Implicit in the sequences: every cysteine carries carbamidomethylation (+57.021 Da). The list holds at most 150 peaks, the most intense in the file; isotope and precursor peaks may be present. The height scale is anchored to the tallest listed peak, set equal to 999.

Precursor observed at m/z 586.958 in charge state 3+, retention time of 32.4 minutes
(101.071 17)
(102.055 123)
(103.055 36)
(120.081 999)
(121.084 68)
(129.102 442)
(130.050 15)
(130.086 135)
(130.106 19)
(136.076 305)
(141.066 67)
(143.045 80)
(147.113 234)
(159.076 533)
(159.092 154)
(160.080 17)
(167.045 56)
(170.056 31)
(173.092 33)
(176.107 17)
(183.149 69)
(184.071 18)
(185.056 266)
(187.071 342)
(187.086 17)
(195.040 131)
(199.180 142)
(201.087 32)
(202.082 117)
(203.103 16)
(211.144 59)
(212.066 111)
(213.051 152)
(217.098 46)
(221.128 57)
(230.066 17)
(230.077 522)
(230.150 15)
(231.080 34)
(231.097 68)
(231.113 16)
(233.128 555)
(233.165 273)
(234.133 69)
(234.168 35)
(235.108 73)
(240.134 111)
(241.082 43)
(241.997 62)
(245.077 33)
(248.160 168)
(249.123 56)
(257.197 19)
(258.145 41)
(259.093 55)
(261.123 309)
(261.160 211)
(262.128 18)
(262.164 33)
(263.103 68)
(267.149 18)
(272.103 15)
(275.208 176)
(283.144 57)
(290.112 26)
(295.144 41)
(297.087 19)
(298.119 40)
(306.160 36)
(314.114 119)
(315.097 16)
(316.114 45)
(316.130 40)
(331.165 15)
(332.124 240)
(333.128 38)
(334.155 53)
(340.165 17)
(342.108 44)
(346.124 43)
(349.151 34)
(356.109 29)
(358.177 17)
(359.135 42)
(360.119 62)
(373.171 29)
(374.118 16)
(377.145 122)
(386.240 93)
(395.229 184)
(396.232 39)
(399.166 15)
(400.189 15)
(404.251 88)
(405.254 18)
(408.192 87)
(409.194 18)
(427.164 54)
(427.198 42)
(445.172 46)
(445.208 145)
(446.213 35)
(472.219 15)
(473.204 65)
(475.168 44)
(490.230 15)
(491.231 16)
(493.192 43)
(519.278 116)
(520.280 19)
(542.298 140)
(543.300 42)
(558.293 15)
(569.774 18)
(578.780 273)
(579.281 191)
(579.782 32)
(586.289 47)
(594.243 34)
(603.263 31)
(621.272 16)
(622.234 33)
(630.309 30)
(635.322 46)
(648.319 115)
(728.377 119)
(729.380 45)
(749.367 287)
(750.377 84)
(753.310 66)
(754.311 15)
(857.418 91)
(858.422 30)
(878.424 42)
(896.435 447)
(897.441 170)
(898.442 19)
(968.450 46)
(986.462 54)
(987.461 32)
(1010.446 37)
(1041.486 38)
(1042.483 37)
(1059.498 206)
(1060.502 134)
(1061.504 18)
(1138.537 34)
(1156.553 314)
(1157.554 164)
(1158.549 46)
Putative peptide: NN(+0.98)FLLPYFTEDEKK (fair, 65%); alternatively N(+0.98)NFLLPYFTEDEKK (speculative, 35%)
The peaks do not settle the modification site.
Source protein: Klotho (KL, Q9UEF7)
Species: Homo sapiens
Neutral mass: 1757.852 Da
Assigned peaks, assuming the first: 147.11 y1 | 275.21 y2 | 404.25 y3 | 519.28 y4 | 648.32 y5 | 749.37 y6 | 896.44 y7 | 1059.50 y8 | 1156.55 y9 | 578.78 y9^2 | 635.32 y10^2 | 230.08 b2 | 377.15 b3 | 490.23 b4 | 129.10 y1-H2O | 130.09 y1-NH3 | 257.20 y2-H2O | 386.24 y3-H2O | 630.31 y5-H2O | 878.42 y7-H2O | 1041.49 y8-H2O | 1138.54 y9-H2O | 569.77 y9-H2O^2 | 212.07 b2-H2O | 213.05 b2-NH3 | 359.14 b3-H2O | 360.12 b3-NH3 | 472.22 b4-H2O | 473.20 b4-NH3 | 202.08 a2 | 349.15 a3 | 183.15 int. LP-CO | 203.10 int. TE-CO | 211.14 int. LP | 221.13 int. FT-CO | 230.15 int. EK-CO | 231.10 int. TE | 231.11 int. FT-H2O | 233.13 int. PY-CO | 233.17 int. FL-CO | 235.11 int. N(+0.98)F-CO | 240.13 int. EK-H2O | 245.08 int. ED | 249.12 int. FT | 258.15 int. EK | 261.12 int. PY | 261.16 int. FL | 263.10 int. N(+0.98)F | 346.12 int. TED | 356.11 int. EDE-H2O | 373.17 int. DEK | 374.12 int. EDE | 408.19 int. PYF | 475.17 int. TEDE | 493.19 int. FTED | 753.31 int. PYFTED | 102.06 Imm-E | 120.08 Imm-F | 136.08 Imm-Y | 121.08 Imm-F isotope | 130.11 y1-H2O isotope | 231.08 b2 isotope | 234.13 int. PY-CO isotope | 234.17 int. FL-CO isotope | 262.13 int. PY isotope | 262.16 int. FL isotope | 405.25 y3 isotope | 409.19 int. PYF isotope | 520.28 y4 isotope | 579.28 y9^2 isotope | 579.78 y9^2 2nd isotope | 750.38 y6 isotope | 754.31 int. PYFTED isotope | 897.44 y7 isotope | 898.44 y7 2nd isotope | 1042.48 y8-H2O isotope | 1060.50 y8 isotope | 1061.50 y8 2nd isotope | 1157.55 y9 isotope | 1158.55 y9 2nd isotope

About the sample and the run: Species sampled: Homo sapiens. Experimental condition: method: PRM, Q Exactive, gel band 75-150 kDa; material: recombinant human full-length alpha-Klotho protein (control). Protein cleavage by trypsin. For these spectra the fragmentation method was HCD.